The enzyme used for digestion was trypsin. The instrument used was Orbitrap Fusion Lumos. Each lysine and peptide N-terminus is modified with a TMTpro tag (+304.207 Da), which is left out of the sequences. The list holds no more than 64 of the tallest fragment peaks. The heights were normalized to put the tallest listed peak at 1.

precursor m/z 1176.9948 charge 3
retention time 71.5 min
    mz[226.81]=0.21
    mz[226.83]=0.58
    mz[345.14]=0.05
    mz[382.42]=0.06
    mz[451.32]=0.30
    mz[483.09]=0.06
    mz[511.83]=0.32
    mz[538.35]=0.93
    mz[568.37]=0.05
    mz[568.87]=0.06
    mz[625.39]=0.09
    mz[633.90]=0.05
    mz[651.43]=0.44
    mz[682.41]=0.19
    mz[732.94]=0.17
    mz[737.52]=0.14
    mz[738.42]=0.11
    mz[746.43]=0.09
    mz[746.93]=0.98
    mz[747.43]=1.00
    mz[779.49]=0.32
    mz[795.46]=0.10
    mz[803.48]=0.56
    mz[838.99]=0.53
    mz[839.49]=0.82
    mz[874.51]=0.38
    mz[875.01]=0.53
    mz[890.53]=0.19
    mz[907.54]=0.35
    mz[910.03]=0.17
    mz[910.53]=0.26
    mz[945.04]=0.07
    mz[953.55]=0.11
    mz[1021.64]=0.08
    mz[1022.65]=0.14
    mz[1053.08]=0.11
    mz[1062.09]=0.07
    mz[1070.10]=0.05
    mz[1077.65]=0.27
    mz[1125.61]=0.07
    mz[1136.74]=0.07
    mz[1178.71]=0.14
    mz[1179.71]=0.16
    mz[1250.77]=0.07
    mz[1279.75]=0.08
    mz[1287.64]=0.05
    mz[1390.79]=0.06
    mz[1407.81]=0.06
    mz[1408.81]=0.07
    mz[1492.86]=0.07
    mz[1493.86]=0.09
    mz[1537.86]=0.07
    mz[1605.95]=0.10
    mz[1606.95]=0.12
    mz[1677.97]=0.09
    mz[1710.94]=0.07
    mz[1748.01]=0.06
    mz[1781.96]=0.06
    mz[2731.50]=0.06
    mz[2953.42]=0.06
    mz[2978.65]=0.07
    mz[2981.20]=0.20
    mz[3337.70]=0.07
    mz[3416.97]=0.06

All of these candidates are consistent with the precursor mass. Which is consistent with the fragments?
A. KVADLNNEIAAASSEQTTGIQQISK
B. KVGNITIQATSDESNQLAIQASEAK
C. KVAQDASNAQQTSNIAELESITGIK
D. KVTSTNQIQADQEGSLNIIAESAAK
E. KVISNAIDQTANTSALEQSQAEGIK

Pick A, KVADLNNEIAAASSEQTTGIQQISK. Compare the matched b and y ions: 27 for A, 3 for B, 4 for C, 2 for D and 3 for E.

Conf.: very high, 99%
Fragment matches:
mz,ion
345.14,int SEQ
451.32,y1
511.83,b4 2+
538.35,y2
568.37,b5 2+
568.87,b5 2+ isotope
625.39,b6 2+
651.43,y3
682.41,b7 2+
737.52,b1
738.42,b8-NH3 2+
746.93,b8 2+
747.43,b8 2+ isotope
779.49,y4
803.48,b9 2+
838.99,b10 2+
839.49,b10 2+ isotope
874.51,b11 2+
875.01,b11 2+ isotope
890.53,y5-NH3
907.54,y5
910.03,b12 2+
910.53,b12 2+ isotope
945.04,b13-NH3 2+
953.55,b13 2+
1022.65,b4
1053.08,b15-NH3 2+
1077.65,y7
1125.61,b16 2+
1178.71,y8
1179.71,y8 isotope
1279.75,y9
1390.79,y10-NH3
1407.81,y10
1408.81,y10 isotope
1492.86,b8
1493.86,b8 isotope
1605.95,b9
1606.95,b9 isotope
1710.94,y13
1748.01,b11
1781.96,y14